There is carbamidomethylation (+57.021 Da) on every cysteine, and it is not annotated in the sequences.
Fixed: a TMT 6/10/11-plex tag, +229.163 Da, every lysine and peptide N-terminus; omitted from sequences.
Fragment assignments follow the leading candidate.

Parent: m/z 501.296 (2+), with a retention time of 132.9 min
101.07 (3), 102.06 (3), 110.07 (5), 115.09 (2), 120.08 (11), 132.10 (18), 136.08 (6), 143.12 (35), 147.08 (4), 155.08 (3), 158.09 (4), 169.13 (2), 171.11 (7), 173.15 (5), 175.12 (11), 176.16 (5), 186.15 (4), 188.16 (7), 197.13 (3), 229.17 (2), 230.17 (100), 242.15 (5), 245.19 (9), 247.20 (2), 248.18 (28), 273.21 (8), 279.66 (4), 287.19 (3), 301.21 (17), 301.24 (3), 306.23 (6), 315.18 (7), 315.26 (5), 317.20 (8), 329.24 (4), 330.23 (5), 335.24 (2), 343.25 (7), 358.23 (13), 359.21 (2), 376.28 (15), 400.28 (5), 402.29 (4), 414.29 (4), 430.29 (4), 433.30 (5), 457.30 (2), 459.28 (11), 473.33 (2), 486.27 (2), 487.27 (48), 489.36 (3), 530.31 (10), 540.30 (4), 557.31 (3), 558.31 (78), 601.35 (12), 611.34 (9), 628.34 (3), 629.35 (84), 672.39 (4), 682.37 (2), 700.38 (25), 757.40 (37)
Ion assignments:
- 132.10: y1 +L
- 245.19: y2 +L
- 301.21: b1 +A
- 358.23: b2 +G
- 487.27: b3 +E
- 558.31: b4 +A
- 629.35: b5 +A
- 700.38: b6 +A
- 757.40: b7 +G
- 540.30: b4-H2O
- 611.34: b5-H2O
- 682.37: b6-H2O
- 273.21: a1
- 330.23: a2
- 459.28: a3
- 530.31: a4
- 601.35: a5
- 672.39: a6
- 143.12: int(GL-CO)
- 171.11: int(GL)
- 242.15: int(AGL)
- 102.06: imm. E
- 230.17: intact tag
Shortlist:
#1 AGEAAAGLL (confidence 99%)
Calculated mass: 1000.5756 Da; Explained intensity: 72%; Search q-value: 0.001; Observed mass: 1000.577 Da

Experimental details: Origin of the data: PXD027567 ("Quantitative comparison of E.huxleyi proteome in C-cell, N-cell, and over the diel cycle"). The sample originates from Emiliania huxleyi. The enzyme used for digestion was trypsin. Mass spectrometer: Q Exactive HF. Fragmentation method: HCD.